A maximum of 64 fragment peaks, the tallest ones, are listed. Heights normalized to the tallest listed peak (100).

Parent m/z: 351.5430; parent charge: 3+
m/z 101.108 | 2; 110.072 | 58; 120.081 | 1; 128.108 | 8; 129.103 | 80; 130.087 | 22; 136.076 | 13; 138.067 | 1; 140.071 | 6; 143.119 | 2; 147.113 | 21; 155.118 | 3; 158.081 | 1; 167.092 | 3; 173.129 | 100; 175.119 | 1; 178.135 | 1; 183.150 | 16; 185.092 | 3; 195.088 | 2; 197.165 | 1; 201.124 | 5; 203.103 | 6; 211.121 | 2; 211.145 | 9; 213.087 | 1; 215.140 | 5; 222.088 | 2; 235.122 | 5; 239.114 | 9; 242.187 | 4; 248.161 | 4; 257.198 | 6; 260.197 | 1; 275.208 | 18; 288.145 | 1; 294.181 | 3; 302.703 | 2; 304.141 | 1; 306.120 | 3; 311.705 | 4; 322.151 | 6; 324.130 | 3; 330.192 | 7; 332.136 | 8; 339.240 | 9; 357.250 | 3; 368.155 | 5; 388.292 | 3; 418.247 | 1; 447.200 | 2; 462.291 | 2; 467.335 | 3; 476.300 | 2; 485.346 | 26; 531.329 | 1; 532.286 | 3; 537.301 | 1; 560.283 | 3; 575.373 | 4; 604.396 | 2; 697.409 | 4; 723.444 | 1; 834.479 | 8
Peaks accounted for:
* 147.113 = y1 +K
* 275.208 = y2 +K
* 388.292 = y3 +I
* 485.346 = y4 +P
* 311.705 = y5^2+ +H
* 723.444 = y6 +T
* 201.124 = b2 +SL
* 129.103 = y1-18
* 130.087 = y1-17
* 257.198 = y2-18
* 467.335 = y4-18
* 834.479 = y7-18
* 173.129 = a2
* 183.150 = int. PI-28
* 211.121 = int. TH-28
* 211.145 = int. PI
* 235.122 = int. HP
* 239.114 = int. TH
* 242.187 = int. IK
* 339.240 = int. PIK
* 368.155 = int. ETH
* 476.300 = int. HPIK
* 101.108 = imm K
* 110.072 = imm H
Leading candidate: SLETHPIKK - high
Mods: none | Theoretical neutral mass: 1051.6026 Da | Mass error: +4.3 ppm | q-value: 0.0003 | Neutral mass: 1051.607 Da | Residues the ladder does not order: S1-L2

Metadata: Conditions of this sample: material: cell pellet. The sample was digested using trypsin. Instrument | Q Exactive.